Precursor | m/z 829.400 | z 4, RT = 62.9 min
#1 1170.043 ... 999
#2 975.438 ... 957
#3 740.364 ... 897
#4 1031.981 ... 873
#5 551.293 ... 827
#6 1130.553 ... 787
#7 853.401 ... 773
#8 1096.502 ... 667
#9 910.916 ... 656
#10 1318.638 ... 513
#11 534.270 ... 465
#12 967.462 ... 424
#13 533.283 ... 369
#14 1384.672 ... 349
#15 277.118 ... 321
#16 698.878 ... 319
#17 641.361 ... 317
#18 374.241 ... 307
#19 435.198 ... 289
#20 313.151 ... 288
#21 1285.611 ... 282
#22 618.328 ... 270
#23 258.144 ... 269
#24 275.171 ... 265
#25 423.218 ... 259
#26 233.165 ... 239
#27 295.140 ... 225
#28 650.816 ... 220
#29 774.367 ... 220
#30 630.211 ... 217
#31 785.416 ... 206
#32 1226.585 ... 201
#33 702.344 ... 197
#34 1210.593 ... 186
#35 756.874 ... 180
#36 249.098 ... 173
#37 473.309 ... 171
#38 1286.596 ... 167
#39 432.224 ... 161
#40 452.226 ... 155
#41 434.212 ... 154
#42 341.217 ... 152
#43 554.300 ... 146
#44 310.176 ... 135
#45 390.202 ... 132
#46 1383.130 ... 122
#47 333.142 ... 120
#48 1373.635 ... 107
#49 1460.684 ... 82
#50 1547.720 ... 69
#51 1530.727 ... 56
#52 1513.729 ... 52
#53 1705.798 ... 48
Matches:
1. QHSVVPSQIFELEDGTSSYKDFAMSKNNR | confident, 99%
Calculated mass: 3313.5674 Da; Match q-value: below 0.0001; Protein: Heterogeneous nuclear ribonucleoprotein L-like (Hnrnpll, Q921F4); Order not shown by the fragments: Q1-V4, P6-Q8, G15-T16, S18-Y19, K20-D21, F22-M24, S25-N27, N28-R29
What each peak is:
- b2-NH3, 249.10
- internal FE, 277.12
- internal PSQ-H2O, 295.14
- internal PSQ, 313.15
- internal GTSS, 333.14
- internal IFE, 390.20
- b8-H2O++, 423.22
- b8++, 432.22
- b4-H2O, 434.21
- b4-NH3, 435.20
- b4, 452.23
- b5-H2O, 533.28
- b5-NH3, 534.27
- b5, 551.29
- y5, 618.33
- internal PSQIFE, 702.34
- y13++, 774.37
- y15++, 853.40
- y16++, 910.92
- y8, 967.46
- y17++, 975.44
- y18++, 1031.98
- y19++, 1096.50
- y20++, 1170.04
- y10, 1210.59
- y21++, 1226.59
- y24-H2O++, 1373.64
- y12, 1460.68
- b27++, 1513.73
- y13-NH3, 1530.73
- y13, 1547.72
- y15, 1705.80

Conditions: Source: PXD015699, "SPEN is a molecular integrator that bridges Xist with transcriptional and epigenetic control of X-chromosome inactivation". The sample was sourced from Mus musculus. Recorded for this sample: material: nuclear extract; extract: GFP-trap immunoprecipitate. Cleavage enzyme: trypsin. The instrument in this experiment was Q Exactive HF-X; ions were fragmented by HCD.